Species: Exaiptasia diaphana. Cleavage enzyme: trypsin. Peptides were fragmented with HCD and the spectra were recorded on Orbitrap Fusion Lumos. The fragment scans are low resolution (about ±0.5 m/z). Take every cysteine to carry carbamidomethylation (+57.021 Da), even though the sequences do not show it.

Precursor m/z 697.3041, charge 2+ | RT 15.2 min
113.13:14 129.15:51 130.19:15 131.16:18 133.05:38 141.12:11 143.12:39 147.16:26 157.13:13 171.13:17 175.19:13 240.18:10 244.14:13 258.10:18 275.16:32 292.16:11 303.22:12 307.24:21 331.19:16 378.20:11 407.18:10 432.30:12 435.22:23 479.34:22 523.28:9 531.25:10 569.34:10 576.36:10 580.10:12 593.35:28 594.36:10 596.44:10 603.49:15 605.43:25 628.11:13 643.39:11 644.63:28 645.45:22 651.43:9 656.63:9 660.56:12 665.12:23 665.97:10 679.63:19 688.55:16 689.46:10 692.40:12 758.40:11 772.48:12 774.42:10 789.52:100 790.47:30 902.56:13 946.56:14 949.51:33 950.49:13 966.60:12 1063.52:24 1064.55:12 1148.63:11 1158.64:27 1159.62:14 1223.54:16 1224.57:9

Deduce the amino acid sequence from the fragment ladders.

The 2+ precursor ion, m/z 697.3041, has neutral mass 1392.594 Da.

y series, C-terminal residue first, counted from water plus a proton (19.018):
y1 147.16: +128.14 = K/Q
y2 307.24: +160.08 = C(+57.02)
y3 378.20: +70.96 = A
y4 479.34: +101.14 = T
y5 593.35: +114.01 = N
y6 692.40: +99.05 = V
y7 789.52: +97.12 = P
y8 949.51: +159.99 = C(+57.02)
y9 1063.52: +114.01 = N
y10 1223.54: +160.02 = C(+57.02)
Intact peptide (MH+) less the final y ion: 170.06 = perhaps A + V, or G + L/I (order unknown)

Starting from a proton (1.007), the b series reads from the N-terminus:
b2 171.13: +170.12 = perhaps A + V, or G + L/I (order unknown)
b3 331.19: +160.06 = C(+57.02)
b5 605.43: +274.24 = perhaps C(+57.02) + N, or H + H (order unknown)

What the steps support is (170.12 Da)CNCPVNTAC(K/Q); they leave the rest open.

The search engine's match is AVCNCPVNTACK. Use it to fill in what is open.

170.12: AV, 170.106 by calculation
Calculated mass 1392.595 Da; observed 1392.594 Da.

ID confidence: 99%
Explained peaks:
ion	m/z
y(1)	147.16
y(2)	307.24
y(3)	378.20
y(4)	479.34
y(5)	593.35
y(6)	692.40
y(7)	789.52
y(8)	949.51
y(9)	1063.52
y(10)	1223.54
b(2)	171.13
b(3)	331.19
b(5)	605.43
y(1)-H2O	129.15
y(5)-NH3	576.36
y(7)-NH3	772.48
a(2)	143.12
a(3)	303.22
prec-H2O 2+	688.55
y(5) iso1	594.36
y(7) iso1	790.47
y(8) iso1	950.49
y(9) iso1	1064.55
y(10) iso1	1224.57